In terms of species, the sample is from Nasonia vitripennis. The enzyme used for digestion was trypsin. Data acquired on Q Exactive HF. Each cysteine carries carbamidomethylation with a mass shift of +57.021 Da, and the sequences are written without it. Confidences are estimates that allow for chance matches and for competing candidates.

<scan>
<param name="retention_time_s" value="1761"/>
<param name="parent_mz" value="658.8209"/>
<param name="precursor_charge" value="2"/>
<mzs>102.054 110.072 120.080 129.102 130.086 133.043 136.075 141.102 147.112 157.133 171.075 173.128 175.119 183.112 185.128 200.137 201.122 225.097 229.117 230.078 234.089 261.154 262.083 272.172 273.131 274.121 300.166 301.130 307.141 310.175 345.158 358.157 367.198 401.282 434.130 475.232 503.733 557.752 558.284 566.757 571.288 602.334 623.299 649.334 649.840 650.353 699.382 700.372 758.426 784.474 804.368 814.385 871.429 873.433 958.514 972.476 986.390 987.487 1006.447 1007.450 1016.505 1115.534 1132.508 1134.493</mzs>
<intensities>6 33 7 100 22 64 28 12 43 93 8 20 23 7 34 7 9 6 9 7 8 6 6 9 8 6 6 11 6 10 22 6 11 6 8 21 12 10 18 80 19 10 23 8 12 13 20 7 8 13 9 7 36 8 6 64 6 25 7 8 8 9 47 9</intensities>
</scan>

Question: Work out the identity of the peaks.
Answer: y1 +K = 147.112; y2 +Y = 310.175; y3 +G = 367.198; y5 +GF = 571.288; y6 +K = 699.382; y8 +GD = 871.429; y9 +T = 972.476; y10 +C = 1132.508; y10^2 = 566.757; y11^2 +L = 623.299; b2 +AL = 185.128; b3 +C = 345.158; b10 = 1007.450; y1-H2O = 129.102; y1-NH3 = 130.086; y10-H2O^2 = 557.752; a2 = 157.133; int CT-CO = 234.089; int CT = 262.083; int LC = 274.121; int CTGD = 434.130; immonium F = 120.080; immonium C(cam) = 133.043; immonium Y = 136.075

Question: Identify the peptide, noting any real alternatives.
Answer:
* ALCTGDKGFGYK (firm, 99%)

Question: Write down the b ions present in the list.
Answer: b2, b3 and b10.

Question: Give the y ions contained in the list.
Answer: y1, y2, y3, y5, y6, y8, y9, y10 and y11.

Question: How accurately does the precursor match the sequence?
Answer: Calc. m/z 658.8188, error +3.2 ppm.

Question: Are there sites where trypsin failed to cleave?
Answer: 1 left uncut: after K7.